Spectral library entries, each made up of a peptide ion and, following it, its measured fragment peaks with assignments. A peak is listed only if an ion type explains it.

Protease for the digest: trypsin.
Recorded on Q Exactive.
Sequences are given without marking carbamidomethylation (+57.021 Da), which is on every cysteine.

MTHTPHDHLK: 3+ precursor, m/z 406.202
104.054 394 imm. M
110.072 999 imm. H
129.103 250 y1-H2O
130.087 183 y1-NH3
147.113 180 y1
205.100 78 a2
242.187 21 y2-H2O
260.196 56 y2
322.153 17 internal THT-H2O
325.175 22 y5 2+
340.161 137 internal THT
350.146 94 internal PHD
366.177 54 internal DHL
390.155 33 internal HDH
397.256 118 y3
487.206 115 internal PHDH
512.282 49 y4
600.287 55 internal PHDHL
649.341 24 y5
728.380 18 y6-H2O
746.395 154 y6
Confidence in the match: 0.99

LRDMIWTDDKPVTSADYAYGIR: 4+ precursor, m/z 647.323
136.076 999 imm. Y
143.118 64 internal GI-CO
158.093 58 y1-NH3
159.076 40 internal SA
159.091 274 imm. W
169.134 154 internal PV-CO
171.113 42 internal GI
175.119 182 y1
197.129 83 internal PV
207.113 83 internal YA-CO
235.108 42 internal YA
244.130 39 internal DK
253.166 35 b2-NH3
254.648 27 y4 2+
280.165 43 internal PVT-H2O
298.175 67 internal PVT
328.198 45 y3-NH3
345.225 300 y3
368.193 43 b3-NH3
385.219 68 b3
488.264 39 a4
491.259 58 y4-NH3
508.288 643 y4
516.260 167 b4
571.271 53 internal PVTSAD
579.326 541 y5
601.350 165 a5
629.345 390 b5
742.389 290 y6
787.423 56 a6
815.420 134 b6
857.418 188 y7
914.433 29 b16-NH3 2+
916.468 29 b7
922.940 37 b16 2+
1031.497 86 b8
1146.525 241 b9
1274.619 84 b10
1312.638 94 y12
1371.676 34 b11
1844.872 230 b16
Confidence in the match: 0.99

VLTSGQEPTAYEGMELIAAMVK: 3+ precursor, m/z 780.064
101.071 65 imm. Q
102.056 207 imm. E
104.054 257 imm. M
129.102 91 y1-H2O
130.086 89 y1-NH3
136.076 999 imm. Y
147.113 233 y1
161.075 91 internal GM-CO
171.113 36 internal PT-CO
181.097 104 internal PT-H2O
185.129 36 internal IA
185.165 282 a2
186.087 36 internal GQ
187.072 58 internal EG
189.069 97 internal GM
189.087 35 internal TS
197.130 28 internal LT-H2O
199.108 37 internal PT
207.113 75 internal AY-CO
213.160 231 b2
215.139 58 internal LT
227.176 38 internal LI
235.108 38 internal AY
243.134 30 internal EL
246.182 178 y2
252.135 56 internal PTA-H2O
256.166 82 internal IAA
258.109 32 internal QE
261.090 36 internal ME
265.119 85 internal YE-CO
270.145 76 internal PTA
293.113 71 internal YE
298.212 38 internal LIA
318.112 105 internal EGM
350.134 68 internal YEG
374.168 79 internal TSGQ
377.223 147 y3
383.230 31 b4-H2O
387.204 43 internal IAAM
431.195 40 internal GMEL
448.261 250 y4
519.297 317 y5
586.322 33 b6
632.384 231 y6
715.366 130 b7
745.464 229 y7
874.513 205 y8
966.490 38 b10-H2O
984.501 154 b10
1062.561 139 y10
1191.603 77 y11
Confidence in the match: 0.99